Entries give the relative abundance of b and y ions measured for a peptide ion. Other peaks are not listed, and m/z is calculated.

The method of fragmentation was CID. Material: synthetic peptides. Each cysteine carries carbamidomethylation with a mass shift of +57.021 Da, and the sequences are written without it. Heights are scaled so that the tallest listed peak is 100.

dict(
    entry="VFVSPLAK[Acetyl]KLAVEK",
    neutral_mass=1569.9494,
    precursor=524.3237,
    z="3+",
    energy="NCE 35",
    mz_array=[247.144,346.213,569.863,613.379,662.914,736.448],
    intensity_array=[16.0,3.0,7.0,28.0,100.0,18.0],
    annotation=["b2","b3","y10 2+","y11 2+","y12 2+","y13 2+"]
)

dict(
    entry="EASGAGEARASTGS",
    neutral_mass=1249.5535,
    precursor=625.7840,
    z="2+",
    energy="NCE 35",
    mz_array=[201.087,264.119,288.119,345.140,351.151,389.688,415.194,416.178,422.188,453.717,473.199,482.228,494.228,525.744,544.752,573.263,578.289,602.242,649.326,673.279,778.369,829.380,835.390,900.417,906.428,963.449,987.449,1050.481,1088.497],
    intensity_array=[3.0,11.0,4.0,2.0,3.0,2.0,2.0,15.0,7.0,4.0,4.0,12.0,4.0,51.0,25.0,31.0,73.0,26.0,59.0,10.0,13.0,10.0,100.0,17.0,6.0,17.0,29.0,10.0,6.0],
    annotation=["b2","y3","b3","b4","y4","y8 2+","b9 2+","b5","y5","y10 2+","b6","y11 2+","b11 2+","y12 2+","b12 2+","b13 2+","y6","b7","y7","b8","y8","b9","y9","b10","y10","y11","b11","y12","b12"]
)

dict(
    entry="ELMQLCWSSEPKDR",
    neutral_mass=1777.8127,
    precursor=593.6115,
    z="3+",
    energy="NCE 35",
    mz_array=[243.134,258.150,322.672,366.188,374.174,409.704,502.233,515.294,582.759,615.317,639.301,703.330,768.850,802.858],
    intensity_array=[5.0,3.0,5.0,7.0,3.0,28.0,27.0,2.0,94.0,3.0,100.0,85.0,55.0,1.0],
    annotation=["b2","y4 2+","y5 2+","y6 2+","b3","y7 2+","b4","y4","y9 2+","b5","y10 2+","y11 2+","y12 2+","b13 2+"]
)

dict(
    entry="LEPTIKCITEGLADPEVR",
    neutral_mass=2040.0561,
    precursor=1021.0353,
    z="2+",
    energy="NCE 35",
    mz_array=[441.234,500.283,554.318,600.317,615.310,686.347,713.884,744.380,799.431,800.922,842.444,856.452,899.972,933.979,955.528,964.493,985.495,1056.576,1086.543,1185.618,1199.627,1242.640,1355.724,1359.657,1426.761,1487.752,1541.788,1600.836,1767.883,1798.937,1866.952],
    intensity_array=[2.0,91.0,3.0,2.0,6.0,7.0,5.0,4.0,4.0,3.0,5.0,23.0,100.0,2.0,8.0,3.0,8.0,2.0,17.0,10.0,8.0,3.0,7.0,28.0,8.0,18.0,61.0,2.0,2.0,1.0,3.0],
    annotation=["b4","y4","b5","y11 2+","y5","y6","b13 2+","y13 2+","y7","y14 2+","b7","y8","y16 2+","b17 2+","b8","y17 2+","y9","b9","y10","b10","y11","b11","b12","y12","b13","y13","b14","y14","b16","y16","b17"]
)

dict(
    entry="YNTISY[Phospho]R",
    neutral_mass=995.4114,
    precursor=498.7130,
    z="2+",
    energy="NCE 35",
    mz_array=[175.119,278.114,360.160,379.161,418.149,492.245,505.181,579.277,618.265,719.312,833.355],
    intensity_array=[3.0,63.0,2.0,25.0,11.0,3.0,50.0,1.0,48.0,100.0,6.0],
    annotation=["y1","b2","y5 2+","b3","y2","b4","y3","b5","y4","y5","y6"]
)

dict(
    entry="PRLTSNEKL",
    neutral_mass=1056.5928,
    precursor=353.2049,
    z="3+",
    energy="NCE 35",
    mz_array=[132.102,184.126,234.650,252.145,254.161,260.197,278.166,295.661,335.188,346.185,367.245,389.239,399.709,402.727,463.756,468.293,480.777,503.282,555.325,590.314,669.368,798.410],
    intensity_array=[36.0,8.0,68.0,32.0,36.0,28.0,40.0,40.0,80.0,4.0,32.0,52.0,24.0,12.0,96.0,56.0,32.0,100.0,24.0,56.0,8.0,12.0],
    annotation=["y1","b3 2+","b4 2+","y4 2+","b2","y2","b5 2+","y5 2+","b6 2+","y6 2+","b3","y3","b7 2+","y7 2+","b8 2+","b4","y8 2+","y4","b5","y5","b6","b7"]
)

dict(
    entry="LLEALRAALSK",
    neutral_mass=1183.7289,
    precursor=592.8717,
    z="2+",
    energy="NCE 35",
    mz_array=[227.175,234.145,347.229,356.218,379.748,384.242,415.266,418.266,419.761,427.255,476.303,479.788,489.303,519.819,536.330,540.339,645.404,696.440,758.488,767.477,829.525,838.515,951.599,958.568,1038.631,1071.652],
    intensity_array=[22.0,24.0,14.0,7.0,1.0,3.0,24.0,8.0,3.0,9.0,2.0,76.0,15.0,7.0,52.0,5.0,23.0,18.0,32.0,13.0,43.0,46.0,100.0,92.0,59.0,6.0],
    annotation=["b2","y2","y3","b3","y7 2+","b7 2+","y8 2+","y4","b8 2+","b4","b9 2+","y9 2+","y5","b10 2+","y10 2+","b5","y6","b6","y7","b7","y8","b8","b9","y9","b10","y10"]
)

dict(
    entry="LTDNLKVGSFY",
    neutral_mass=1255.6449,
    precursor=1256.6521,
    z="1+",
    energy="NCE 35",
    mz_array=[416.182,444.209,557.293,572.271,685.388,700.366,784.456,813.451,841.478,927.493,928.510,1042.520,1075.578,1143.568],
    intensity_array=[3.0,12.0,35.0,4.0,20.0,40.0,100.0,11.0,21.0,32.0,32.0,11.0,81.0,3.0],
    annotation=["y3","b4","b5","y5","b6","y6","b7","y7","b8","y8","b9","y9","b10","y10"]
)

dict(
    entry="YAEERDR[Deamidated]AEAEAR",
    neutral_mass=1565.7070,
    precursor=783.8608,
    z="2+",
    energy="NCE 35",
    mz_array=[246.156,364.150,375.199,446.236,493.193,537.768,575.278,602.289,646.315,649.294,661.286,666.811,696.805,702.329,764.321,803.401,918.428,921.406,992.443,1121.486,1192.523,1321.566,1392.603],
    intensity_array=[48.0,2.0,3.0,50.0,2.0,22.0,21.0,72.0,67.0,10.0,2.0,4.0,3.0,2.0,100.0,21.0,5.0,3.0,4.0,25.0,3.0,50.0,4.0],
    annotation=["y2","b3","y3","y4","b4","y9 2+","y5","y10 2+","y6","b5","b11 2+","y11 2+","b12 2+","y12 2+","b6","y7","y8","b7","b8","b9","b10","b11","b12"]
)

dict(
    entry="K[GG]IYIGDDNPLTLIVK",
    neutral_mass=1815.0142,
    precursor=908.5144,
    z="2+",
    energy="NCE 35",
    mz_array=[356.229,359.265,472.349,519.293,573.397,632.377,649.372,672.843,686.481,689.398,729.385,730.903,783.534,785.927,787.445,804.425,835.462,897.577,919.452,1012.604,1033.495,1127.631,1184.652,1243.632,1297.736,1344.679,1457.763,1460.800,1570.848,1573.884,1669.916],
    intensity_array=[16.0,5.0,7.0,29.0,5.0,39.0,1.0,3.0,1.0,6.0,5.0,1.0,12.0,2.0,2.0,8.0,3.0,8.0,4.0,14.0,7.0,12.0,100.0,4.0,52.0,5.0,8.0,77.0,8.0,2.0,3.0],
    annotation=["b2","y3","y4","b3","y5","b4","y12 2+","b11 2+","y6","b5","b12 2+","y13 2+","y7","b13 2+","y14 2+","b6","b14 2+","y8","b7","y9","b8","y10","y11","b10","y12","b11","b12","y13","b13","y14","b14"]
)

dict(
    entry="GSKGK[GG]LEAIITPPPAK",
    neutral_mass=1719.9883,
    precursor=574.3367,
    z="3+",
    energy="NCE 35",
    mz_array=[255.158,305.682,315.203,330.177,343.203,362.224,407.725,412.255,418.766,443.243,454.284,499.785,509.308,556.327,606.851,610.356,655.377,685.399,703.904,723.440,724.927,752.430,787.949,788.975,814.442,832.491,836.524,885.479,907.561,998.563,1111.647],
    intensity_array=[4.0,4.0,3.0,2.0,2.0,4.0,4.0,7.0,3.0,15.0,3.0,66.0,76.0,96.0,100.0,75.0,5.0,3.0,6.0,43.0,4.0,3.0,9.0,2.0,6.0,1.0,4.0,8.0,3.0,10.0,2.0],
    annotation=["y5 2+","y6 2+","y3","b4","b6 2+","y7 2+","b7 2+","y4","y8 2+","b8 2+","y9 2+","b9 2+","y5","b10 2+","b11 2+","y6","b12 2+","b6","b13 2+","y7","y13 2+","b14 2+","b15 2+","y14 2+","b7","y15 2+","y8","b8","y9","b9","b10"]
)

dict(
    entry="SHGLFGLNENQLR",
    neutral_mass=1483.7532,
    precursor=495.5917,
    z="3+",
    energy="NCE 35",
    mz_array=[175.119,225.098,265.656,288.203,300.150,330.177,356.692,387.199,395.204,413.714,416.262,443.741,472.251,478.235,530.305,535.257,542.272,545.786,599.294,630.838,655.828,659.347,712.378,773.390,826.421,955.463],
    intensity_array=[13.5,2.1,5.2,21.9,1.0,6.2,42.7,69.8,4.2,24.0,19.8,3.1,8.3,100.0,50.0,15.6,9.4,3.1,47.9,2.1,29.2,30.2,57.3,27.1,8.3,2.1],
    annotation=["y1","b2","y4 2+","y2","b6 2+","y5 2+","b7 2+","y6 2+","b4","b8 2+","y3","y7 2+","y8 2+","b9 2+","y4","b10 2+","b5","y9 2+","b6","y11 2+","b12 2+","y5","b7","y6","b8","b9"]
)

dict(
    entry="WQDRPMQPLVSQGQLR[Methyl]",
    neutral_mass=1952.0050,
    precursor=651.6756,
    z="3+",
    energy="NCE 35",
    mz_array=[189.135,215.642,302.219,315.145,351.698,401.233,407.687,430.277,457.775,471.716,487.299,506.301,520.243,570.330,576.785,586.273,615.357,626.319,635.850,669.835,683.326,684.377,702.389,733.864,762.427,801.458,814.366,819.941,826.404,882.946,883.970,914.542,942.425,1011.595,1152.562,1251.630],
    intensity_array=[2.0,1.0,4.0,3.0,3.0,3.0,2.0,7.0,5.0,30.0,33.0,51.0,14.0,5.0,85.0,6.0,23.0,100.0,6.0,14.0,2.0,7.0,71.0,28.0,7.0,48.0,5.0,41.0,9.0,10.0,9.0,5.0,31.0,22.0,4.0,4.0],
    annotation=["y1","y3 2+","y2","b2","y6 2+","y7 2+","b6 2+","y3","y8 2+","b7 2+","y4","y9 2+","b8 2+","y10 2+","b9 2+","b4","y5","b10 2+","y11 2+","b11 2+","b5","y12 2+","y6","b12 2+","y13 2+","y7","b6","y14 2+","b14 2+","b15 2+","y15 2+","y8","b7","y9","b9","b10"]
)

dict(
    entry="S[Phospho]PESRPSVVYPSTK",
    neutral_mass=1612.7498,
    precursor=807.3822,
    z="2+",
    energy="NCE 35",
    mz_array=[432.245,595.309,610.835,637.234,675.357,694.377,723.883,734.287,977.530,1019.456,1133.631,1182.519,1220.663],
    intensity_array=[11.0,5.0,20.0,2.0,29.0,3.0,100.0,2.0,6.0,2.0,1.0,6.0,1.0],
    annotation=["y4","y5","y11 2+","b5","y12 2+","y6","y13 2+","b6","y9","b9","y10","b10","y11"]
)